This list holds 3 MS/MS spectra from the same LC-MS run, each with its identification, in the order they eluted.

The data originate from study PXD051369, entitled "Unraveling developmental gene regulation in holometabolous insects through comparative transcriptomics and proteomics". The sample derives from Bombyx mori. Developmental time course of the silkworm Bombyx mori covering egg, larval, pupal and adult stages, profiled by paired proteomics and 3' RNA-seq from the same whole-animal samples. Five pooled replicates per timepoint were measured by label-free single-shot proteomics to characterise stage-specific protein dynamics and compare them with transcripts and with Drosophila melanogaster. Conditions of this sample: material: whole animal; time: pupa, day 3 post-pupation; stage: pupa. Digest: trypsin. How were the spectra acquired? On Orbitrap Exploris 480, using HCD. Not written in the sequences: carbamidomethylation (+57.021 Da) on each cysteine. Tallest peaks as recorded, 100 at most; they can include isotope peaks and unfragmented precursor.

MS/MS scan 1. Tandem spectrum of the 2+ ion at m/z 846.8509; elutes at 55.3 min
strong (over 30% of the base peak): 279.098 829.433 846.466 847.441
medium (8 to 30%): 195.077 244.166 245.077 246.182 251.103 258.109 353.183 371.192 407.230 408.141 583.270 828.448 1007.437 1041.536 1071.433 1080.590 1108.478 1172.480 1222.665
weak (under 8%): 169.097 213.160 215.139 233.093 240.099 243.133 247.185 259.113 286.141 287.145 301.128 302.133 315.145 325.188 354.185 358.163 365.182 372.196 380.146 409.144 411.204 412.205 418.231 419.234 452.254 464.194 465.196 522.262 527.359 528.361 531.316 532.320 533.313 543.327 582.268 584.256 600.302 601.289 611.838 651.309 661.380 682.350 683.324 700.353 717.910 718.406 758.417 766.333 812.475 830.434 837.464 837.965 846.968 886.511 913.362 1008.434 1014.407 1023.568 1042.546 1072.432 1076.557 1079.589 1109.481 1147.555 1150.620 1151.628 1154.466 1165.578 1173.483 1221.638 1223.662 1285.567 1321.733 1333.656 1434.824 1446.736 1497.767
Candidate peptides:
#1 YDELTGTM[Oxidation]DEDYPK (prob. 99%)
Labelled peaks: y2 at 244.166, y3 at 407.230, y4 at 522.262, y6 at 766.333, y7 at 913.362, y8 at 1014.407, y9 at 1071.433, y10 at 1172.480, y11 at 1285.567, b2 at 279.098, b3 at 408.141, y9-CH4SO at 1007.437, y10-CH4SO at 1108.478, y10-H2O at 1154.466, a2 at 251.103, a3 at 380.146, DEL internal at 358.163, b3 isotope at 409.144, y9-CH4SO isotope at 1008.434, y9 isotope at 1072.432, y10-CH4SO isotope at 1109.481, y10 isotope at 1173.483
Looks chimeric with: EQLVAAGHEQTPAIVK, charge 2, m/z 845.96; its peaks: y2 at 246.182, b2 at 258.109, b3 at 371.192, y5 at 527.359, y10 at 1079.589, y11 at 1150.620

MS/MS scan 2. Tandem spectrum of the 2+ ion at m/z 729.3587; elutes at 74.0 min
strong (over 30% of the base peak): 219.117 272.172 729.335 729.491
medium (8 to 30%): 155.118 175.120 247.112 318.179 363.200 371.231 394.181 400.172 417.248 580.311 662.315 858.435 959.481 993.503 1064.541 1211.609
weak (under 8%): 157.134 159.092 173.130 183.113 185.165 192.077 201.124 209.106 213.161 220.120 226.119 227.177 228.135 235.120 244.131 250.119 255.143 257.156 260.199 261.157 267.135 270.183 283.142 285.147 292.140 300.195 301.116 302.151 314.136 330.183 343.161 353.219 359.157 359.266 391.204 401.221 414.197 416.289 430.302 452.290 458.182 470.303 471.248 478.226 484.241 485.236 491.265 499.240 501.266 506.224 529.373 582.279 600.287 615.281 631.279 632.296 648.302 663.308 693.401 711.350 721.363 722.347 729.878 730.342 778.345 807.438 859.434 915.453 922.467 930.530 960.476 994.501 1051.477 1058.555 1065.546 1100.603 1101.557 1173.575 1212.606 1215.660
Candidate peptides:
#1 M[Oxidation]VFAADNLYVGNK (prob. 99%)
Labelled peaks: y2 at 261.157, y3 at 318.179, y4 at 417.248, y5 at 580.311, y6 at 693.401, y7 at 807.438, y8 at 922.467, y9 at 993.503, y10 at 1064.541, y11 at 1211.609, b2 at 247.112, b3 at 394.181, y2-NH3 at 244.131, b2-CH4SO at 183.113, b3-CH4SO at 330.183, b4-CH4SO at 401.221, a2 at 219.117, ADN internal at 301.116, DNL internal at 343.161, ADNL internal at 414.197, DNLY internal at 506.224, a2 isotope at 220.120, y9 isotope at 994.501, y10 isotope at 1065.546, y11 isotope at 1212.606

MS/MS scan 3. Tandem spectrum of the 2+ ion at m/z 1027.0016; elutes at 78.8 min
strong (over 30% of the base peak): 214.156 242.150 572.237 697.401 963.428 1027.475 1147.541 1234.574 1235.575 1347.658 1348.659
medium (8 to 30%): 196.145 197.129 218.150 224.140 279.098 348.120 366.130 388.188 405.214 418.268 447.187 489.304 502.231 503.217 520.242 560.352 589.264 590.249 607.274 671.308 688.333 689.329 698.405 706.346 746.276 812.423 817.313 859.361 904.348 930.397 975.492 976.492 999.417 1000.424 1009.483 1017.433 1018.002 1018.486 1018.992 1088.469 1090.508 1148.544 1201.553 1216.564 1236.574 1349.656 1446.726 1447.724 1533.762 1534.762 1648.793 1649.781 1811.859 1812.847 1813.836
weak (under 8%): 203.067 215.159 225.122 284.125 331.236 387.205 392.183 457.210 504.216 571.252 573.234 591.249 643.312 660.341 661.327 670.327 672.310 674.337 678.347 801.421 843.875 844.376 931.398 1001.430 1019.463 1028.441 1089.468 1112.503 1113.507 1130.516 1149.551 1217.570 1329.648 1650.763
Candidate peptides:
#1 QLYDSVISGDYDHAASIAK (prob. 99%)
Labelled peaks: y2 at 218.150, y3 at 331.236, y4 at 418.268, y5 at 489.304, y7 at 697.401, y8 at 812.423, y9 at 975.492, y11 at 1147.541, y12 at 1234.574, y13 at 1347.658, y13++ at 674.337, y14 at 1446.726, y15 at 1533.762, y16 at 1648.793, y17 at 1811.859, b2 at 242.150, b3 at 405.214, b4 at 520.242, b5 at 607.274, b6 at 706.346, y11-NH3 at 1130.516, y12-H2O at 1216.564, y13-H2O at 1329.648, b2-H2O at 224.140, b2-NH3 at 225.122, b3-H2O at 387.205, b3-NH3 at 388.188, b4-H2O at 502.231, b4-NH3 at 503.217, b5-H2O at 589.264, b5-NH3 at 590.249, b6-H2O at 688.333, b7-H2O at 801.421, a2 at 214.156, a6 at 678.347, parent-H2O++ at 1018.002, parent-NH3++ at 1018.486, DS internal at 203.067, YD internal at 279.098, YDS-H2O internal at 348.120, YDS internal at 366.130, LYD internal at 392.183, a2 isotope at 215.159, b4-NH3 isotope at 504.216, b5-NH3 isotope at 591.249, y7 isotope at 698.405, y9 isotope at 976.492, parent-NH3++ isotope at 1018.992, y11 isotope at 1148.544, y11 2nd isotope at 1149.551, y12-H2O isotope at 1217.570, y12 isotope at 1235.575, y12 2nd isotope at 1236.574, y13 isotope at 1348.659, y13 2nd isotope at 1349.656, y14 isotope at 1447.724, y15 isotope at 1534.762, y17 isotope at 1812.847, y17 2nd isotope at 1813.836